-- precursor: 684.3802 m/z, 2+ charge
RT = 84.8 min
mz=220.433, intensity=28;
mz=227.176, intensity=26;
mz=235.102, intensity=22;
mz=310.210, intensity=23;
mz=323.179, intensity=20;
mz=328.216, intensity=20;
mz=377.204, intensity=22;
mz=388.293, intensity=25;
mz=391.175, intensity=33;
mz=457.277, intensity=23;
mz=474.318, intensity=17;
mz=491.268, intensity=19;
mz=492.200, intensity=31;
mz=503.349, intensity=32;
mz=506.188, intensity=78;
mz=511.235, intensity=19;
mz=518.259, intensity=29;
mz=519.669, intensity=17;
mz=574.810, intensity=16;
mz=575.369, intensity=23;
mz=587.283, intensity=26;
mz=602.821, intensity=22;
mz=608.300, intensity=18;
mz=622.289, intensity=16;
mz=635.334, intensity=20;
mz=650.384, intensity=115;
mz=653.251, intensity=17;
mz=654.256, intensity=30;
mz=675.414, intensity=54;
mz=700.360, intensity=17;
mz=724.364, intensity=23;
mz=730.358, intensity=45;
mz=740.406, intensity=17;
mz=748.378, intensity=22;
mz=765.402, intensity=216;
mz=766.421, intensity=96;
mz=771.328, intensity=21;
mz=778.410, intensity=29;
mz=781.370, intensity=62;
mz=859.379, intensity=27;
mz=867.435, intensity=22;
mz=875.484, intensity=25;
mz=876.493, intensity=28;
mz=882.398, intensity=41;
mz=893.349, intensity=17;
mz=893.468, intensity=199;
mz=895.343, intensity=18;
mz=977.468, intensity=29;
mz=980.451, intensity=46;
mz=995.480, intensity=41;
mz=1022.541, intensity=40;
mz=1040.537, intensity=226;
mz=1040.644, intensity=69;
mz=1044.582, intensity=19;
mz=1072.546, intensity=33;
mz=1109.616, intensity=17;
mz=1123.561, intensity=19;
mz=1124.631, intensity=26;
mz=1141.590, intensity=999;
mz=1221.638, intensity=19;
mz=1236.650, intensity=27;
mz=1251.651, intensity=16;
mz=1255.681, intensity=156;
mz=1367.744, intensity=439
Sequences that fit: {"IITFQDFDKLK": "99%"}
Chemical formula: C65H102N14O18
Theoretical neutral mass: 1366.7497 Da
Precursor error: -2.8 ppm
Matched intensity: 64%
Cleavages seen: 7 of 10
From protein: Collagen alpha-5(VI) chain (COL6A5, A8TX70)
Location: 1160-1170
Organism: Homo sapiens
Matched peaks: {"y9": 1141.59, "p": 1367.74, "y8": 1040.54, "y6": 765.40, "y7": 893.47, "y5": 650.38, "int QDFD": 506.19, "y8-H2O": 1022.54, "y10-H2O": 1236.65, "b2": 227.18, "y3": 388.29, "b3-H2O": 310.21, "b4-H2O": 457.28, "b10-NH3++": 602.82, "y6-NH3": 748.38, "y9-H2O": 1123.56, "b10": 1221.64, "b6-H2O": 700.36}

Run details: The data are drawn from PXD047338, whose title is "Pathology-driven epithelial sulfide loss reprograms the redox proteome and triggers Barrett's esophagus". Source organism: Homo sapiens. Recorded for this sample: material: esophageal biopsy. The digesting enzyme was trypsin. Acquired on timsTOF Pro 2.